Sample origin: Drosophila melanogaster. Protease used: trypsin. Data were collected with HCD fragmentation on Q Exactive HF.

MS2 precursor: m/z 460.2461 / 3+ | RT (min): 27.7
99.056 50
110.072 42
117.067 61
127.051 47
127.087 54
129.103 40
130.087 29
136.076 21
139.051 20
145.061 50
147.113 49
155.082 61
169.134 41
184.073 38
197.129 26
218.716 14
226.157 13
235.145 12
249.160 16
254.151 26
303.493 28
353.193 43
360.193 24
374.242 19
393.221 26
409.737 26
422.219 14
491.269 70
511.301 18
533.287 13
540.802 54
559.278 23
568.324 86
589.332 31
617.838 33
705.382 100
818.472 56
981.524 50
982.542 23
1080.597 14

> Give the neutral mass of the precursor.
Applying (m/z − 1.00728) × 3 yields 1377.716 Da.

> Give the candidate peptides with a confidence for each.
{"GSGPVYIHGHNIK": "almost certain, 99%"}

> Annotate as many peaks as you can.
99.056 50 n/a
110.072 42 imm H
117.067 61 a2
127.051 47 b2-H2O
127.087 54 int. GP-CO
129.103 40 y1-H2O
130.087 29 y1-NH3
136.076 21 imm Y
139.051 20 n/a
145.061 50 b2
147.113 49 y1
155.082 61 int. GP
169.134 41 int. PV-CO
184.073 38 b3-H2O
197.129 26 int. PV
218.716 14 n/a
226.157 13 n/a
235.145 12 n/a
249.160 16 n/a
254.151 26 int. GPV
303.493 28 n/a
353.193 43 y6^2+
360.193 24 int. PVY
374.242 19 y3
393.221 26 y10^3+
409.737 26 y7^2+
422.219 14 int. GHNI
491.269 70 y8^2+
511.301 18 y4
533.287 13 n/a
540.802 54 y9^2+
559.278 23 n/a
568.324 86 y5
589.332 31 y10^2+
617.838 33 y11^2+
705.382 100 y6
818.472 56 y7
981.524 50 y8
982.542 23 n/a
1080.597 14 y9